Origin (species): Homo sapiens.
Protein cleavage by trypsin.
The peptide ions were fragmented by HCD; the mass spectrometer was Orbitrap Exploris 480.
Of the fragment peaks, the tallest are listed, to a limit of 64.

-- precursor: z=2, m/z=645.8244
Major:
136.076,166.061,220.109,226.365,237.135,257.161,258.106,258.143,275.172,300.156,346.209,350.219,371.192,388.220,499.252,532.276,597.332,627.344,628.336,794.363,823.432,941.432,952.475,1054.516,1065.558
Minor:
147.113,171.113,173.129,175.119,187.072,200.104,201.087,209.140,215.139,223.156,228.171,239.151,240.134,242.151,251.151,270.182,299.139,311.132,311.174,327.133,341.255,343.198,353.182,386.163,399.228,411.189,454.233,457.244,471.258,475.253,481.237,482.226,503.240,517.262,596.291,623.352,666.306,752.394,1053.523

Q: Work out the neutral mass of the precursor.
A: The m/z less the proton mass (1.00728), all multiplied by 2, is 1289.634 Da.

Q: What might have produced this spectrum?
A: VHLFQYPC(+57.02)AR
Conf.: 0.99

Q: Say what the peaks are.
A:
- 136.076: immonium Y
- 175.119: y1
- 209.140: a2
- 237.135: b2
- 350.219: b3
- 503.240: y4
- 596.291: y9^2
- 666.306: y5
- 794.363: y6
- 941.432: y7
- 1054.516: y8